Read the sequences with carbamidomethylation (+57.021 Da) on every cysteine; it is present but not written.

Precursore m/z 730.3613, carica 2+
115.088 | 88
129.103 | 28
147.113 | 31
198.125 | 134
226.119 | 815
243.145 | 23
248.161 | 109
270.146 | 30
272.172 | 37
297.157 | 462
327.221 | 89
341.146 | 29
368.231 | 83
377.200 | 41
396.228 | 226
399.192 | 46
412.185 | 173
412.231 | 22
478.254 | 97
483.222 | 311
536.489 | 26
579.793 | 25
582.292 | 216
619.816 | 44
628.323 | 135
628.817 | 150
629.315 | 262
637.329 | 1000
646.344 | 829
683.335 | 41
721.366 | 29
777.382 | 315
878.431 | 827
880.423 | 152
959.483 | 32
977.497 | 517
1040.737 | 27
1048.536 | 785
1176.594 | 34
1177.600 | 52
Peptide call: ADPQAVTMPATETK
Match confidence: almost certain
Elemental formula: C61H102N16O23S | Precursor mass error: +3.8 ppm | Explained intensity: 92% | From protein: Melanoma-associated antigen D2 (MAGED2, Q9UNF1) | Protein positions: 111-124 | Species: Homo sapiens | Measured neutral mass: 1458.708 Da
Matched peaks: y1 +K (147.113), y2 +T (248.161), y3 +E (377.200), y4 +T (478.254), y6 +PA (646.344), y7 +M (777.382), y8 +T (878.431), y9 +V (977.497), y10 +A (1048.536), y11 +Q (1176.594), y12++ +P (637.329), b4 (412.185), b5 +A (483.222), b6 +V (582.292), b7 +T (683.335), y1-H2O (129.103), y6-H2O (628.323), y6-NH3 (629.315), y9-H2O (959.483), y11-H2O++ (579.793), y12-NH3++ (628.817), parent-H2O++ (721.366), int PQ-CO (198.125), int PQ (226.119), int PAT (270.146), int PQA (297.157), int DPQ (341.146), int PQAV (396.228), int PATE (399.192)

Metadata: Sample: Homo sapiens. These are HCD spectra.